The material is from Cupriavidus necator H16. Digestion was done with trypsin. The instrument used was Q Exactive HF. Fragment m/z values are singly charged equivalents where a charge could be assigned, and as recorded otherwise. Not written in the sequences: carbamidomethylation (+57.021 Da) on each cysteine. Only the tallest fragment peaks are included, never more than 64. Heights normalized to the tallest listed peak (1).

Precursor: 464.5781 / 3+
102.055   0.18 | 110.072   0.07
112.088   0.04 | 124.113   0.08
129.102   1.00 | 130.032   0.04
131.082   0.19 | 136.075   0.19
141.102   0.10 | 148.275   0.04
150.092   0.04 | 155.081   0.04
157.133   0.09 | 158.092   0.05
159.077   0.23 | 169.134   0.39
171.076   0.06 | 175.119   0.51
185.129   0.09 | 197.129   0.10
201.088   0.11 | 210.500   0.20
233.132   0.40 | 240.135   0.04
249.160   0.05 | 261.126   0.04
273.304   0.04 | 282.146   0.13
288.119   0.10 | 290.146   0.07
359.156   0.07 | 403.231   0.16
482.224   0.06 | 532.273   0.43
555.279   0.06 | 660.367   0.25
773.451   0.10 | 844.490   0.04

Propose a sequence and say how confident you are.
M[Oxidation]LSAEALKEIDR, confident

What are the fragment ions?
ion	m/z
E immonium	102.055
R-17 immonium	112.088
y1-17	158.092
y1	175.119
b2-64	197.129
a2	233.132
b2	261.126
int SAE	288.119
y2	290.146
int SAEA	359.156
y3	403.231
y4	532.273
b6-64	555.279
y5	660.367
y6	773.451
y7	844.490

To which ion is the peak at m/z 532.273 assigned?
m/z 532.273 is due to y4, that is, the last 4 residues (EIDR), charge 1+.

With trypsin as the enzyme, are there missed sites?
The missed-cleavage count is 1, with no cut after K8.

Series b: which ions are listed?
b2.

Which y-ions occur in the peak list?
y1, y2, y3, y4, y5, y6 and y7.